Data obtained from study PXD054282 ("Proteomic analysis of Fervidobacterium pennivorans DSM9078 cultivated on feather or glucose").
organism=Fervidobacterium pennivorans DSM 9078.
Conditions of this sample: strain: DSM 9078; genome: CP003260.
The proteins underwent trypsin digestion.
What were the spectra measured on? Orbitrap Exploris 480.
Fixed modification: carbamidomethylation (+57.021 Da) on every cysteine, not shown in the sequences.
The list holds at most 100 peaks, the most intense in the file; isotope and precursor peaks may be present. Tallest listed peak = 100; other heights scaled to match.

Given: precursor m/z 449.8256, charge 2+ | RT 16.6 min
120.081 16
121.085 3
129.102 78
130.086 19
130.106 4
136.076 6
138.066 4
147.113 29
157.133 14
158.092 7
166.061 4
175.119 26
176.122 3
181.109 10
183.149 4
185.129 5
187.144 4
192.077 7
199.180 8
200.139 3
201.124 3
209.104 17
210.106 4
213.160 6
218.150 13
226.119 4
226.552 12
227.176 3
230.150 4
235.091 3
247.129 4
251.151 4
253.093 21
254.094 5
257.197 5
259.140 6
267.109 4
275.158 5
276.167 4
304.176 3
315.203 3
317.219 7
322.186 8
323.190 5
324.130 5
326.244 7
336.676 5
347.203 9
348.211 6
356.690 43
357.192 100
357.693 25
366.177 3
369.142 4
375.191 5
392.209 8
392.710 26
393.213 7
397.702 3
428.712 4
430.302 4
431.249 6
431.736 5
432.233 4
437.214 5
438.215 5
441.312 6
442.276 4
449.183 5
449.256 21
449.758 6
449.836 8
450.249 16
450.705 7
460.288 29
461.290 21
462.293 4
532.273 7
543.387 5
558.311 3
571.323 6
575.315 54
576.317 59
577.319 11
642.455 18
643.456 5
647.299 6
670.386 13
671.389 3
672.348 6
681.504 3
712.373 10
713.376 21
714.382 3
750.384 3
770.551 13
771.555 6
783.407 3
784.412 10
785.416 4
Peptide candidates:
  KKVLIVAK [good, 90%]
PTMs: none | Molecular formula: C43H83N11O9 | Matched intensity: 20% | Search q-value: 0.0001 | Protein: Ribosomal protein HS6-type (S12/L30/L7a) (Ferpe_0899, H9UBW8) | Neutral mass: 897.637 Da | Stretches of unproven order: none
Fragment assignments: 129.102 (y1-H2O), 130.086 (y1-NH3), 130.106 (y1-H2O M+1), 147.113 (y1), 200.139 (y2-H2O), 201.124 (y2-NH3), 218.150 (y2), 257.197 (b2), 317.219 (y3), 430.302 (y4), 441.312 (precursor-NH3^2), 543.387 (y5), 642.455 (y6), 643.456 (y6 M+1), 681.504 (b6), 770.551 (y7), 771.555 (y7 M+1)